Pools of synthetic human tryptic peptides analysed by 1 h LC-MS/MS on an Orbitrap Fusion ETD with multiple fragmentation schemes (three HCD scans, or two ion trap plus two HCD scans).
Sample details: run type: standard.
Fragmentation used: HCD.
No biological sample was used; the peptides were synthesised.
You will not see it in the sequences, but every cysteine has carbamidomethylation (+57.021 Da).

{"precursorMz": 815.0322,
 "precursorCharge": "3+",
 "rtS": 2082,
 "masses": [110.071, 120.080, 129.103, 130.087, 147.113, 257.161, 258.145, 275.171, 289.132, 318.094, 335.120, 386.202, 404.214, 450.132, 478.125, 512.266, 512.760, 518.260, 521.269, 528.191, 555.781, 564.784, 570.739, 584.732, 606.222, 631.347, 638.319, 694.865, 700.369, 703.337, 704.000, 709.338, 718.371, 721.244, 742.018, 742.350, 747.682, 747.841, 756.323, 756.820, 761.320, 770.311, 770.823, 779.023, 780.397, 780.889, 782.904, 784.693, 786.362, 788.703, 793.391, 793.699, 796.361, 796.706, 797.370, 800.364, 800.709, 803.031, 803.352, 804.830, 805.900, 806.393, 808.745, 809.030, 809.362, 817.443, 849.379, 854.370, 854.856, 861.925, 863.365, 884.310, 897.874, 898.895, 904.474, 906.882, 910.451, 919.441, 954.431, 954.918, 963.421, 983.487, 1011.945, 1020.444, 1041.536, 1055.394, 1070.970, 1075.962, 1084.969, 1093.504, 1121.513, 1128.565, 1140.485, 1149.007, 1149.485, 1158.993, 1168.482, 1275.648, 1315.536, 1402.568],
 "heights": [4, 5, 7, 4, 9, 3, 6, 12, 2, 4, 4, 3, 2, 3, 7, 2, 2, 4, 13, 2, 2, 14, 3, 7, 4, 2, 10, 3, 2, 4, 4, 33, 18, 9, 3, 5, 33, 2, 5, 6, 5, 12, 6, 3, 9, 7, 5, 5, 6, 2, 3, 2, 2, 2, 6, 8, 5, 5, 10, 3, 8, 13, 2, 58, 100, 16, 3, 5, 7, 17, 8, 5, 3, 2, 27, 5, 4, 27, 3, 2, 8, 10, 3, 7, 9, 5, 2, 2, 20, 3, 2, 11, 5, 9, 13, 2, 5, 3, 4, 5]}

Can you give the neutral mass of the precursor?
That works out to 2442.075 Da: (m/z − 1.00728) × 3.

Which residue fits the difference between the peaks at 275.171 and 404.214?
Difference 129.043, in line with glutamate (E) (residue mass 129.043).

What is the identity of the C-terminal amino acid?
That is lysine (K).

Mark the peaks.
147.113 = y1, 275.171 = y2, 404.214 = y3, 518.260 = y4, 631.347 = y5, 718.371 = y6, 817.443 = y7, 904.474 = y8, 1041.536 = y9, 521.269 = y9^2+, 1128.565 = y10, 564.784 = y10^2+, 1275.648 = y11, 638.319 = y11^2+, 694.865 = y12^2+, 780.397 = y14^2+, 861.925 = y15^2+, 919.441 = y16^2+, 983.487 = y17^2+, 709.338 = y18^3+, 747.682 = y19^3+, 318.094 = b3, 478.125 = b4, 606.222 = b5, 721.244 = b6, 884.310 = b7, 528.191 = b9^2+, 584.732 = b10^2+, 1315.536 = b11, 1402.568 = b12, 770.311 = b13^2+, 863.365 = b15^2+, 906.882 = b16^2+, 963.421 = b17^2+, 1020.444 = b18^2+, 1084.969 = b19^2+, 1149.007 = b20^2+, 129.103 = y1-H2O, 130.087 = y1-NH3, 257.161 = y2-H2O, 258.145 = y2-NH3, 386.202 = y3-H2O, 700.369 = y6-H2O, 512.266 = y9-H2O^2+, 512.760 = y9-NH3^2+, 555.781 = y10-H2O^2+, 910.451 = y16-H2O^2+, 761.320 = b13-H2O^2+, 804.830 = b14-H2O^2+, 854.370 = b15-H2O^2+, 854.856 = b15-NH3^2+, 897.874 = b16-H2O^2+, 954.431 = b17-H2O^2+, 954.918 = b17-NH3^2+, 1011.945 = b18-NH3^2+, 1075.962 = b19-H2O^2+, 1140.485 = b20-NH3^2+, 450.132 = a4, 809.030 = p-H2O^3+, 809.362 = p-NH3^3+, 289.132 = int(CK), 110.071 = H immonium, 120.080 = F immonium

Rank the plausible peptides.
#1 SDDCKDYGNLFSHSVSLNEQK, 99%